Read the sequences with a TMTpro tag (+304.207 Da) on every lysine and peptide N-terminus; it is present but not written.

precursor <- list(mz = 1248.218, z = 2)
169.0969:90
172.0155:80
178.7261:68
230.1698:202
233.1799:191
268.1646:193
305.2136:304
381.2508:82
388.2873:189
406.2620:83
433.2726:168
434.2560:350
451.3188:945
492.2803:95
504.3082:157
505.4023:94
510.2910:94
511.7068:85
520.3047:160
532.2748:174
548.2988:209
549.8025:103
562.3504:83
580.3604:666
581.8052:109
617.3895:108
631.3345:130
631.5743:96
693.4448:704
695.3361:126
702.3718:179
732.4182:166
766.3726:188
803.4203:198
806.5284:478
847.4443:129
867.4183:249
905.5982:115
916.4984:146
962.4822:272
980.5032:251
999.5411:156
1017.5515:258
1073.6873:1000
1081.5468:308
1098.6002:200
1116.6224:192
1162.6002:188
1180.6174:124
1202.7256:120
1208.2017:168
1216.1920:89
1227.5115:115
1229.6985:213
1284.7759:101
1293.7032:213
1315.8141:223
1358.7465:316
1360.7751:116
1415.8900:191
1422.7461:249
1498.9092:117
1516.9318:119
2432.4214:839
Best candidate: ENM[+15.9949]ATLTVLEPAVIIEK
Probability: 99%
PTMs: oxidation on M3
Chemical formula: C99[13C]14H193N21[15N]4O34S
Calculated mass: 2494.4214 Da
Backbone bonds with an ion: 15 of 16
From protein: Titin (Ttn, A2ASS6)
Protein positions: 6581-6597
Taxon: Mus musculus
Precursor neutral mass: 2494.421 Da
Order not fixed by the main ion series: P11-A12
Peaks accounted for: 451.3188 y1 | 580.3604 y2 | 693.4448 y3 | 806.5284 y4 | 905.5982 y5 | 1073.6873 y7 | 1202.7256 y8 | 1315.8141 y9 | 434.2560 b1 | 548.2988 b2 | 695.3361 b3 | 766.3726 b4 | 867.4183 b5 | 980.5032 b6 | 1081.5468 b7 | 1180.6174 b8 | 1293.7032 b9 | 1422.7461 b10 | 562.3504 y2-H2O | 1498.9092 y11-NH3 | 631.3345 b3-CH4SO | 702.3718 b4-CH4SO | 803.4203 b5-CH4SO | 916.4984 b6-CH4SO | 1017.5515 b7-CH4SO | 1116.6224 b8-CH4SO | 1162.6002 b8-H2O | 1229.6985 b9-CH4SO | 1358.7465 b10-CH4SO | 406.2620 a1 | 520.3047 a2 | 169.0969 internal PA | 268.1646 internal PAV | 381.2508 internal PAVI | 305.2136 whole tag

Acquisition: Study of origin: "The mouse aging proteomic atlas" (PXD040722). The sample comes from Mus musculus. Protein digestion was performed with trypsin. Spectra were acquired on Orbitrap Fusion Lumos.